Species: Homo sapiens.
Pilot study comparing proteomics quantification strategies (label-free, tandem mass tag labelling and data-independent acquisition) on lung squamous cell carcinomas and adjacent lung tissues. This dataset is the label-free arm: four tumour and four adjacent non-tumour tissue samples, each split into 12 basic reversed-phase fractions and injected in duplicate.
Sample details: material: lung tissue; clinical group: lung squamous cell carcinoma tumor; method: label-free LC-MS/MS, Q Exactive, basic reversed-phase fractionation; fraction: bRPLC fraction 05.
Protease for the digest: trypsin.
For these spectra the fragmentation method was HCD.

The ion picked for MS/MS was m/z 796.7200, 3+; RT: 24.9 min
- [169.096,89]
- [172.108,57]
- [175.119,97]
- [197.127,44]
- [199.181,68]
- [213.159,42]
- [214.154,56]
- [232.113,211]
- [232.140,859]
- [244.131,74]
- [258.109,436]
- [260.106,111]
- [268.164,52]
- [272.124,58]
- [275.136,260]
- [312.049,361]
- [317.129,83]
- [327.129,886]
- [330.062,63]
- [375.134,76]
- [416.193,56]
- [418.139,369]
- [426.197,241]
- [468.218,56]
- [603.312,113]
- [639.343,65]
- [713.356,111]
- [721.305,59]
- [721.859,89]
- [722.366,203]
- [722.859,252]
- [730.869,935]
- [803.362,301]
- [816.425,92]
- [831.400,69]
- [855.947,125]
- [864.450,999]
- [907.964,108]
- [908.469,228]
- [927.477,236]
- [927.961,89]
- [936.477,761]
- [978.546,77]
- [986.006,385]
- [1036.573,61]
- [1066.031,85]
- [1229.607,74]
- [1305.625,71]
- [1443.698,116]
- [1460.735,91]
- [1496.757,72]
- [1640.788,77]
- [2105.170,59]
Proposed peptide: [Carbamyl]-DVC[Carbamidomethyl]VGSPGIPGTPGSHGLPGRDGR [90%]
Modifications: carbamylation on the N-terminus and carbamidomethylation on C3
Formula: C98H158N34O34S
Monoisotopic mass: 2387.1400 Da
Precursor error: -0.8 ppm
Backbone bonds with an ion: 9 of 23
Measured neutral mass: 2387.138 Da
Stretches of unproven order: D1-V2, P7-I9, P10-T12, P13-D22
Fragment matches: 175.119 -> y1; 232.113 -> internal VC[Carbamidomethyl]-CO; 232.140 -> y2; 244.131 -> internal VGS; 258.109 -> b2; 260.106 -> internal VC[Carbamidomethyl]; 268.164 -> internal PGI; 317.129 -> internal C[Carbamidomethyl]VG; 416.193 -> internal VC[Carbamidomethyl]VG; 418.139 -> b3; 603.312 -> y12^2+; 721.859 -> y15-H2O^2+; 730.869 -> y15^2+; 864.450 -> y18^2+; 907.964 -> y19^2+; 908.469 -> y19^2+ M+1; 927.477 -> y20-H2O^2+; 927.961 -> y20-NH3^2+; 936.477 -> y20^2+; 986.006 -> y21^2+; 1066.031 -> y22^2+; 1443.698 -> y15-NH3; 1460.735 -> y15